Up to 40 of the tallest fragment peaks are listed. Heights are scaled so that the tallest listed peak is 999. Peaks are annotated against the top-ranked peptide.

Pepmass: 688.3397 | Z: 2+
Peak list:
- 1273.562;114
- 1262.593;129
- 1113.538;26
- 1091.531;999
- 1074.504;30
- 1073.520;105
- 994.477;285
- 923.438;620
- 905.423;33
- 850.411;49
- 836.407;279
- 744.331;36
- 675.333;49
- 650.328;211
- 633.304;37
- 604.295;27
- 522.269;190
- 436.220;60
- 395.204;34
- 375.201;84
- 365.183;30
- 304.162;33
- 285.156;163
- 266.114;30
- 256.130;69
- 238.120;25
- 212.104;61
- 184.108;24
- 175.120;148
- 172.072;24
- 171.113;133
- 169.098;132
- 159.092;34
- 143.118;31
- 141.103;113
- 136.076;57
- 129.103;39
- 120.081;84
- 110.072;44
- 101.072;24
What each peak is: 175.120 = y1; 304.162 = y2; 375.201 = y3; 522.269 = y4; 650.328 = y5; 836.407 = y6; 923.438 = y7; 994.477 = y8; 1091.531 = y9; 1262.593 = y11; 171.113 = b2; 285.156 = b3; 633.304 = y5-NH3; 905.423 = y7-H2O; 1073.520 = y9-H2O; 1074.504 = y9-NH3; 365.183 = b4-NH3; 436.220 = b5-NH3; 143.118 = a2; 141.103 = PA-CO internal; 169.098 = PA internal; 172.072 = GN internal; 184.108 = NP-CO internal; 212.104 = NP internal; 238.120 = PAS-H2O internal; 256.130 = PAS internal; 101.072 = imm Q; 120.081 = imm F; 159.092 = imm W
Call: IGNPASWQFAER (99%)
Precursor mass error: -2.3 ppm | Explained intensity: 89% | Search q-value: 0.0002

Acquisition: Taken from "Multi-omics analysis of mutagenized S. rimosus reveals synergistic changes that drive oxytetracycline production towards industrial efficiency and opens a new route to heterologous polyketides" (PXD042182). The sample comes from Streptomyces rimosus subsp. rimosus. Sample details: material: cells. Protease for the digest: trypsin. MS instrument: Q Exactive HF. The software merged each recognised isotope cluster into one peak at charge 1.